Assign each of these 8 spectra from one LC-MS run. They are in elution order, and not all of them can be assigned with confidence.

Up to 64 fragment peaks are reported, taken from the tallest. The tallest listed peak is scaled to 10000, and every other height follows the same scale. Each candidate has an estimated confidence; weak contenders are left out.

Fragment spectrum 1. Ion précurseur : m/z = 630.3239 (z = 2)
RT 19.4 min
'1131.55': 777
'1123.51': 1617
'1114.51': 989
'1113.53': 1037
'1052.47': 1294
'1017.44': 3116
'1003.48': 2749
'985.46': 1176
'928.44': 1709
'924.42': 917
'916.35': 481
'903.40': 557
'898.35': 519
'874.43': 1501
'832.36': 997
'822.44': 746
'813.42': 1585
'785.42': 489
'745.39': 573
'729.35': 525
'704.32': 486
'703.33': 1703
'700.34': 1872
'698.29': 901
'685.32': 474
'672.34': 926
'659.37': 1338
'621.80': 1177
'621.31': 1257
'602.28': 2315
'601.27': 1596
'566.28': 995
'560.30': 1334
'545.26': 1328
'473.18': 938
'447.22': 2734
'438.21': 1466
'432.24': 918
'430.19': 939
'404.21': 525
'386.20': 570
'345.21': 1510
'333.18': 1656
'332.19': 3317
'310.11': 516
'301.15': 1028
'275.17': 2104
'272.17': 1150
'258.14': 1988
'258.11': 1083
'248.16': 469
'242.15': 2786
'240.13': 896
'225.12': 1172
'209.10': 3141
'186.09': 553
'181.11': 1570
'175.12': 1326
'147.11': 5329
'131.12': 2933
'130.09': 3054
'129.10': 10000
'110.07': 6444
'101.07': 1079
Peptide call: KGDHYVLN[Deamidated]GQK [0.98]
Precursor mass error: +2.1 ppm | Explained intensity: 58% | Backbone bonds with an ion: 9 of 10
Marked peaks:
101.07,immonium Q
110.07,immonium H
129.10,y1-18
130.09,y1-17
147.11,y1
186.09,internal GQ
258.14,y2-17
275.17,y2
301.15,b3
310.11,internal GDH
332.19,y3
430.19,y4-17
438.21,b4
447.22,y4
473.18,internal GDHY
560.30,y5
566.28,y10(2+)
601.27,b5
621.31,prec-18(2+)
621.80,prec-17(2+)
659.37,y6
672.34,a6
700.34,b6
785.42,a7
813.42,b7
822.44,y7
928.44,b8
985.46,b9
1113.53,b10
1114.51,y10-17
1131.55,y10

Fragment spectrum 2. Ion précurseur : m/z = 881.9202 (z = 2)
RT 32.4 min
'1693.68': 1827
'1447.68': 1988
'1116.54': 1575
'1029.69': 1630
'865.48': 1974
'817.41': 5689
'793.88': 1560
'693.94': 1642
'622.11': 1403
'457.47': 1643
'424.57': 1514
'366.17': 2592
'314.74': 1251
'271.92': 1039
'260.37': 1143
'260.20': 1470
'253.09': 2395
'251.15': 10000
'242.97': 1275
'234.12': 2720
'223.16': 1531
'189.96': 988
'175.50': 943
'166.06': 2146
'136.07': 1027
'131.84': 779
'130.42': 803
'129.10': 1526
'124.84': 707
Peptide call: LHDAQQNQEYM[Oxidation]QLK selected as M+1 [0.60]
Marked peaks:
129.10,y1-18
136.07,immonium Y
223.16,a2
251.15,b2
260.20,y2
366.17,b3
1447.68,y12-64

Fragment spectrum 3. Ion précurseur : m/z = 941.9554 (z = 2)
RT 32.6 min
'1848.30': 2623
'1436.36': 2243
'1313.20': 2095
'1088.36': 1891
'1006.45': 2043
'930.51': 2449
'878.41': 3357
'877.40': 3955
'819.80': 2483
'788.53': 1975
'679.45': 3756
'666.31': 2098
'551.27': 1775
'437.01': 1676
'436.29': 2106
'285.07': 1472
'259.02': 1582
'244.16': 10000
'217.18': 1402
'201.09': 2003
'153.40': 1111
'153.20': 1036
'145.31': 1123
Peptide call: AEEQDNESHYPPIKPK selected as M+1 [0.60]
Marked peaks:
201.09,b2
244.16,y2
436.29,internal PPIK
679.45,y6

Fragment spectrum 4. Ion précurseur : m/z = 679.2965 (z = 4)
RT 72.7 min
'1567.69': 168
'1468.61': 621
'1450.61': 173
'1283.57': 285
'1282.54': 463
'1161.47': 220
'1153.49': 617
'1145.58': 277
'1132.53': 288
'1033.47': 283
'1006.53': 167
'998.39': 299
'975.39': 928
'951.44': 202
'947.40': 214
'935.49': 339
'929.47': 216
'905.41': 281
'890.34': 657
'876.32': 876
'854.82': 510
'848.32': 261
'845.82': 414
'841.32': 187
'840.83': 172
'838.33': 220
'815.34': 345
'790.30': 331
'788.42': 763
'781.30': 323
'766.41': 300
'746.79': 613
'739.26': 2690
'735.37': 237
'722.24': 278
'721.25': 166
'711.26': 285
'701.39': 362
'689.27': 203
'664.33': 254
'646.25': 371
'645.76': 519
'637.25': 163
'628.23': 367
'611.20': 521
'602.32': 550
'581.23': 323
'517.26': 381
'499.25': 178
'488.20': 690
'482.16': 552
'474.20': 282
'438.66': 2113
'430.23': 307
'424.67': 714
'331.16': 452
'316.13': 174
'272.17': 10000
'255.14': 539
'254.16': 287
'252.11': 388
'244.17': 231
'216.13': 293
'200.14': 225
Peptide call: HNDDEQHVWESDSEAFSVSKDPR [0.75]
Marked peaks:
216.13,internal SK
252.11,b2
254.16,y2-18
255.14,y2-17
272.17,y2
316.13,internal WE
331.16,internal SKD
430.23,internal VSKD
438.66,b7(2+)
482.16,b4
488.20,b8(2+)
581.23,b9(2+)
602.32,y5
611.20,b5
637.25,b10-17(2+)
645.76,b10(2+)
689.27,b11(2+)
701.39,y6
711.26,a6
721.25,b6-18
722.24,b6-17
739.26,b6
746.79,b12(2+)
781.30,b13-18(2+)
788.42,y7
790.30,b13(2+)
845.82,b14-18(2+)
854.82,b14(2+)
876.32,b7
890.34,b15(2+)
935.49,y8
947.40,a8
975.39,b8
998.39,b17-18(2+)
1006.53,y9
1161.47,b9

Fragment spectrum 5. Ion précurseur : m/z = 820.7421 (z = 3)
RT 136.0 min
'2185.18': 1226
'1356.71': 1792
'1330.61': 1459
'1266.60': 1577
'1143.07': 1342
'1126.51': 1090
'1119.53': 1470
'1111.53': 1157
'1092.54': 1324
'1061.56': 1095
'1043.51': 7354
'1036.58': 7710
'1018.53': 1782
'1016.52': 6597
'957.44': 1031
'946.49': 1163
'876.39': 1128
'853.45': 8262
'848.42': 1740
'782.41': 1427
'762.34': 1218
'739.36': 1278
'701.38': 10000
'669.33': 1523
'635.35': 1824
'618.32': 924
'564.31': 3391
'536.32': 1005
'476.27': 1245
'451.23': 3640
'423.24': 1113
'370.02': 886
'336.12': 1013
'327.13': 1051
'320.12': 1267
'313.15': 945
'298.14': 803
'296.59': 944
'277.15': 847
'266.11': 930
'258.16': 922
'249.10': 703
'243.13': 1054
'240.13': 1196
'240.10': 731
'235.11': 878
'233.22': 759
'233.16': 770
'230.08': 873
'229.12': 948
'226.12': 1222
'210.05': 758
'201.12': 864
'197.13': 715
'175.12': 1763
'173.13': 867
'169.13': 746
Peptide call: ALEHIAFAYLFGDYM[Oxidation]PQSIEK selected as M+1 [0.99]
Explained intensity: 52% | Backbone bonds with an ion: 12 of 20
Marked peaks:
173.13,internal SI-28
201.12,internal SI
226.12,b4(2+)
235.11,internal AY
243.13,internal LE
277.15,internal YL
320.12,internal FGD
336.12,internal GDY
451.23,b4
476.27,y4
536.32,a5
564.31,b5
635.35,b6
701.38,y6
782.41,b7
848.42,y7
853.45,b8
1016.52,b9
1092.54,b19(2+)
1119.53,y10-64
1126.51,y9
1266.60,y11-64
1330.61,y11

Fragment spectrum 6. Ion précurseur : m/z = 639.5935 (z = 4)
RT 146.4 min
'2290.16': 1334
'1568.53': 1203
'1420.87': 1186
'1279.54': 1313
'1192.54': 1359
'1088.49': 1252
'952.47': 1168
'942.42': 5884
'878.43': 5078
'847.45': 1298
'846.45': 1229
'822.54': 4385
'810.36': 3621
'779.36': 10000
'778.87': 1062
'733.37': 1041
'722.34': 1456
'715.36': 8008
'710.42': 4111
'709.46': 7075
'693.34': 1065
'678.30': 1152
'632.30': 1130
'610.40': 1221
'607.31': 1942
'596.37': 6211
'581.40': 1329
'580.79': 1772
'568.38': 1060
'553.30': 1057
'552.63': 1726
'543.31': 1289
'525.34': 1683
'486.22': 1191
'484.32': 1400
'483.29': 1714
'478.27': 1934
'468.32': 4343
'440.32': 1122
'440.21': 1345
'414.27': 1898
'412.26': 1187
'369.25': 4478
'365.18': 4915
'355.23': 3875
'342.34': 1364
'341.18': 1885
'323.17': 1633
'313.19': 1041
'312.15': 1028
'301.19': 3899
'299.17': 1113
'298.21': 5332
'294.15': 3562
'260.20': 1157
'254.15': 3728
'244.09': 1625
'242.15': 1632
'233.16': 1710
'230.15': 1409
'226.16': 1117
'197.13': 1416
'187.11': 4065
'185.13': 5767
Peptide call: ALLAVQILLPGVSSSYYGDEIAM[Oxidation]K selected as M+1 [0.99]
Explained intensity: 70% | Backbone bonds with an ion: 16 of 23
Marked peaks:
185.13,b2
187.11,internal VS
230.15,y2-64
242.15,internal QI
254.15,internal PGV
294.15,y2
298.21,b3
299.17,internal AVQ
301.19,y3-64
341.18,internal PGVS
355.23,internal QIL
365.18,y3
369.25,b4
414.27,y4-64
440.32,a5
468.32,b5
478.27,y4
543.31,y5-64
568.38,a6
596.37,b6
607.31,y5
709.46,b7
715.36,y7-64
722.34,y6
779.36,y7
810.36,y15(2+)
822.54,b8
878.43,y8-64
942.42,y8
1279.54,y11

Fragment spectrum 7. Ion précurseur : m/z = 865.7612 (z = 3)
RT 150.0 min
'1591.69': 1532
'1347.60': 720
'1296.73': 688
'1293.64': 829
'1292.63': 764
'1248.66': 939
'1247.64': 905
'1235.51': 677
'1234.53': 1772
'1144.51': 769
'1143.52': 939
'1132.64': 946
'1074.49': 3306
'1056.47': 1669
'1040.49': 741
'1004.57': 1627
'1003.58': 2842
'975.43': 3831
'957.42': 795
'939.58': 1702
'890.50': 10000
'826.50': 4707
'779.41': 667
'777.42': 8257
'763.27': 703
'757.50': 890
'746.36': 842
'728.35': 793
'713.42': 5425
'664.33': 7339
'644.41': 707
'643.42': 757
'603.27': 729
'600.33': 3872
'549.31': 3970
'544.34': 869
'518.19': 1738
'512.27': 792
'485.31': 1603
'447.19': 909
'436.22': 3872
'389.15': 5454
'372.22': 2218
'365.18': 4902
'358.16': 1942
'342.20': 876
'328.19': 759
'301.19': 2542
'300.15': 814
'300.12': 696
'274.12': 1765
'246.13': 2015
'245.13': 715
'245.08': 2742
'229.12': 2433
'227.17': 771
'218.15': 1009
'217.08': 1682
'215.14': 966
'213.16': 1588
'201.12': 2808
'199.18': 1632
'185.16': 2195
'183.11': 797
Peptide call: LVDTTSENDVC[Carbamidomethyl]LDEILLDLAM[Oxidation]AK selected as M+1 [0.99]
Explained intensity: 87% | Backbone bonds with an ion: 14 of 22
Marked peaks:
185.16,a2
199.18,internal IL-28
201.12,y2-17
213.16,b2
217.08,internal DT
218.15,y2
227.17,internal IL
229.12,internal LD
245.08,internal DE
246.13,internal C[Carbamidomethyl]L-28
274.12,internal C[Carbamidomethyl]L
300.15,internal DLA
301.19,y3-64
328.19,b3
342.20,internal LLD
358.16,internal LDE
365.18,y3
372.22,y4-64
389.15,internal C[Carbamidomethyl]LD
436.22,y4
447.19,internal DLAM[Oxidation]
485.31,y5-64
512.27,b5-18
518.19,internal C[Carbamidomethyl]LDE
549.31,y5
600.33,y6-64
664.33,y6
713.42,y7-64
728.35,b7-18
777.42,y7
826.50,y8-64
890.50,y8
939.58,y9-64
957.42,b9-18
975.43,b9
1003.58,y9
1056.47,b10-18
1074.49,b10
1234.53,b11
1247.64,y11
1248.66,y11 isotope
1347.60,b12
1591.69,b14

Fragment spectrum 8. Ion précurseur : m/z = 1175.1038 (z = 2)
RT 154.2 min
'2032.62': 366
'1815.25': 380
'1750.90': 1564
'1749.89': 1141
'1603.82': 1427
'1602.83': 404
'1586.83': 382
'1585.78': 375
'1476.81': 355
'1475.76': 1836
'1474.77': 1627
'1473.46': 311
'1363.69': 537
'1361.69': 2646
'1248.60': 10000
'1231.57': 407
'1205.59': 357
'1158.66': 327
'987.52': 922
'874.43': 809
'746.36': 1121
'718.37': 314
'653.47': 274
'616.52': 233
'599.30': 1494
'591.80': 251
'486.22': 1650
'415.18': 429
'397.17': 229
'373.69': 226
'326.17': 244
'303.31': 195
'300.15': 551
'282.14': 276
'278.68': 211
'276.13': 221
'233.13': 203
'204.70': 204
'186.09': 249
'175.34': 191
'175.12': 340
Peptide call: no peptide assigned

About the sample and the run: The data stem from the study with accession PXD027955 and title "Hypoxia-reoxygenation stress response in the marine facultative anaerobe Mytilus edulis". Sample species: Mytilus edulis. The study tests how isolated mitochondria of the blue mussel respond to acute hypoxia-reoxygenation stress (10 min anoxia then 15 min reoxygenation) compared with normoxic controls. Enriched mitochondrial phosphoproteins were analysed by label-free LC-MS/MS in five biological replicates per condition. The sample: material: digestive gland mitochondria; extract: phosphoprotein enrichment; treatment: hypoxia-reoxygenation (10 min anoxia, 15 min reoxygenation). Proteolytic enzyme: trypsin. Instrument of acquisition: Q Exactive.